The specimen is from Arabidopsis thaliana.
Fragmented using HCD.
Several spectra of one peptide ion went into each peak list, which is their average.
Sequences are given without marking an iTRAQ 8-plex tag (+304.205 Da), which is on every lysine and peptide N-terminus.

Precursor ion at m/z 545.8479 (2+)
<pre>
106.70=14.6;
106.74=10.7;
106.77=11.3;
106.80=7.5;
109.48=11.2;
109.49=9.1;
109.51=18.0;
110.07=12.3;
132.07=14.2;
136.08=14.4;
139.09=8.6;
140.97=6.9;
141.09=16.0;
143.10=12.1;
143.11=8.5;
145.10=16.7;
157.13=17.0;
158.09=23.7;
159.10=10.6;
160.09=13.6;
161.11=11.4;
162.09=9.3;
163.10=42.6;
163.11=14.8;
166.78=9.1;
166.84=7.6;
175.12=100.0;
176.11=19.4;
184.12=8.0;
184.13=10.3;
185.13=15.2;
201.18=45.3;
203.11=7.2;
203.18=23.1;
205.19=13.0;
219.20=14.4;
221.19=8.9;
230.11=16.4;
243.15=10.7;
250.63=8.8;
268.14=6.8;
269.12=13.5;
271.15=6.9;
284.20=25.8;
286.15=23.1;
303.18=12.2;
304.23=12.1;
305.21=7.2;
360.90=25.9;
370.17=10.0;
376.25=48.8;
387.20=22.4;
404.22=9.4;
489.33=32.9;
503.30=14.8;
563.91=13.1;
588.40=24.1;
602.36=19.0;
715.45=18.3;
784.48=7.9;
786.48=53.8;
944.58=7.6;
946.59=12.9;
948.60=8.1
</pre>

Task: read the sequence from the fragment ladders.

The 2+ precursor at m/z 545.8479 corresponds to a neutral mass of 1089.681 Da.

y ladder from the C-terminus, baseline water + proton = 19.018:
y1 175.12: +156.10 = R
y2 303.18: +128.06 = Q
y3 404.22: +101.04 = T
y4 503.30: +99.08 = V
y5 602.36: +99.06 = V
y6 715.45: +113.09 = L/I
Gap from the last y ion to MH+: 375.24 = A with the terminal +304.21

The b series goes from the N-terminus, and its starting value is a proton (1.007):
b1 376.25: +375.24 = A with the terminal +304.21
b2 489.33: +113.08 = L/I
b3 588.40: +99.07 = V

Match = AIVVTQR, mass (calc.) = 1089.681 Da. Caveat: nothing in these steps tells L from I.

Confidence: almost certain, 99%
Identified fragments: y1 at 175.12, y2 at 303.18, y3 at 404.22, y4 at 503.30, y5 at 602.36, y6 at 715.45, b1 at 376.25, b2 at 489.33, b3 at 588.40, y1-NH3 at 158.09, y2-NH3 at 286.15, y3-NH3 at 387.20, y4-H2O++ at 243.15, tag ion at 305.21